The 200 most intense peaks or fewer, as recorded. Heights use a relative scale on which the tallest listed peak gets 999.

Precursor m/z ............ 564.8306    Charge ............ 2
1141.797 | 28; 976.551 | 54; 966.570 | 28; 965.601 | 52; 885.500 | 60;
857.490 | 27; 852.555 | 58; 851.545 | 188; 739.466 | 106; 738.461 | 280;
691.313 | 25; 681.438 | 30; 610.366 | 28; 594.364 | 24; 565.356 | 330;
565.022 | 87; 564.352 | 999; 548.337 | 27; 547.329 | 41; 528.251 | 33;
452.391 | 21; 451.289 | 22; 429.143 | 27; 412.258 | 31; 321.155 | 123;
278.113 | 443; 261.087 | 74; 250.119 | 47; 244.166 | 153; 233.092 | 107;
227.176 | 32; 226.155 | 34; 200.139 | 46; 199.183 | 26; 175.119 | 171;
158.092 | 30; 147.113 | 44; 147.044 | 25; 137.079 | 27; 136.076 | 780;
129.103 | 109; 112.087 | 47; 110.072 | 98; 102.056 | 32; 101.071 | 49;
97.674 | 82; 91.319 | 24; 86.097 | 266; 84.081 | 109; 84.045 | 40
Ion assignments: [(147.113, "y1 +K"), (244.166, "y2 +P"), (412.258, "y4 +PA"), (681.438, "y6 +LR"), (738.461, "y7 +G"), (851.545, "y8 +I"), (965.601, "y9 +N"), (278.113, "b2 +YN"), (885.500, "b8"), (129.103, "y1-H2O"), (226.155, "y2-H2O"), (261.087, "b2-NH3"), (250.119, "a2"), (84.081, "immonium K-NH3"), (86.097, "immonium L/I"), (112.087, "immonium R-NH3"), (136.076, "immonium Y"), (137.079, "immonium Y 13C"), (739.466, "y7 13C"), (852.555, "y8 13C")]
Leading candidate: YNIGLRPAPK
Confidence: almost certain, 99%
Modified residues: none
Calculated monoisotopic mass: 1127.6451 Da
Precursor error: +1.3 ppm
Share of listed intensity explained: 52%
Protein match: Ribosomal protein L22p/L17e (LtaPh_2208300, A0A640KFR6)
Protein's organism: Leishmania tarentolae
Order not shown by the fragments: L5-R6, P7-A8

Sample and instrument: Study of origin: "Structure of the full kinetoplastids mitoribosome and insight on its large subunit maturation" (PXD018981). The study covers Leishmania tarentolae and Trypanosoma cruzi cruzi. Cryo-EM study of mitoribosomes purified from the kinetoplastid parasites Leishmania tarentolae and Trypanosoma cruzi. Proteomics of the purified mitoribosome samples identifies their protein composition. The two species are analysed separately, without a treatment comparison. Digestion of the proteins employed trypsin. Tandem mass spectra were obtained on Q Exactive by means of HCD fragmentation.